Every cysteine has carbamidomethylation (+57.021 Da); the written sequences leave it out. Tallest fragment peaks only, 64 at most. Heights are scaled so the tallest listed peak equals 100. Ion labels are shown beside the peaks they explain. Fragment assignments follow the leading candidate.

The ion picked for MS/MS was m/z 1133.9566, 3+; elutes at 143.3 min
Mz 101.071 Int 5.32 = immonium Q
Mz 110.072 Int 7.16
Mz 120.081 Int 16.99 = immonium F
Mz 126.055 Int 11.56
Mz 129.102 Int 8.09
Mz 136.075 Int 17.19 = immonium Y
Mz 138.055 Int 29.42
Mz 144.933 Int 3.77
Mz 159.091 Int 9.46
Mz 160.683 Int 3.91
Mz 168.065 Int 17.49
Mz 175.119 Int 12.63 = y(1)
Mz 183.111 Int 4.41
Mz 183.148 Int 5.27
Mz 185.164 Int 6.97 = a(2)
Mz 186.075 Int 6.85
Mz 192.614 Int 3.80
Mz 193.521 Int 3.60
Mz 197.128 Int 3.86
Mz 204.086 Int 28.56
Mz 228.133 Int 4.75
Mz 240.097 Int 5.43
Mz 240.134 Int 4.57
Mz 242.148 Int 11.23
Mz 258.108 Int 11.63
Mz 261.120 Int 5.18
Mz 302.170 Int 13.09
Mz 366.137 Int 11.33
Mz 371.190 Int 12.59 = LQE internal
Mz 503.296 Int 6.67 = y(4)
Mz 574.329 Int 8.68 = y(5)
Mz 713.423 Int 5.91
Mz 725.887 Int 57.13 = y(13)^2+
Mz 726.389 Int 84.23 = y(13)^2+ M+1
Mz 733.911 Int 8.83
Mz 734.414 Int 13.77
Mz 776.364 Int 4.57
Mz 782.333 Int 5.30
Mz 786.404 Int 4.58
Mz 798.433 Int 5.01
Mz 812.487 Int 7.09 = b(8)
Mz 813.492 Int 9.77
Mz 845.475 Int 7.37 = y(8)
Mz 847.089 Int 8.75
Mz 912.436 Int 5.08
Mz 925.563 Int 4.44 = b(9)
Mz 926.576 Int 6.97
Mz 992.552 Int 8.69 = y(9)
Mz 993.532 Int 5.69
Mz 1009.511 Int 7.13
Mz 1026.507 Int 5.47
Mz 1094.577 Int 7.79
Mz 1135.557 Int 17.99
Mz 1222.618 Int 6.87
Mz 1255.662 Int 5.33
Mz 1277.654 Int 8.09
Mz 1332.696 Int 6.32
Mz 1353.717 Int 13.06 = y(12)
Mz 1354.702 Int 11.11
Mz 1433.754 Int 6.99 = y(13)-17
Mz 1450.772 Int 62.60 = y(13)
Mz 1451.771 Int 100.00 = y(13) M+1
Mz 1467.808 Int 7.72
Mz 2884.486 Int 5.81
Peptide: VLGSLQTLLLQDNALQELPPYTFASLASLQR 90%
Molecular formula: C154H251N39O47; Precursor error: +0.9 ppm; Explained intensity: 53%; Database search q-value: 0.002; Species: Mus musculus; Measured neutral mass: 3398.848 Da

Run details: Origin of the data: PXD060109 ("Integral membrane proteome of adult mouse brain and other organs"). Source species: Mus musculus. Experimental condition: genotype: wild type; material: spleen; extract: integral membrane fraction (carbonate-extracted); time: adult. Peptides were produced with trypsin as the protease.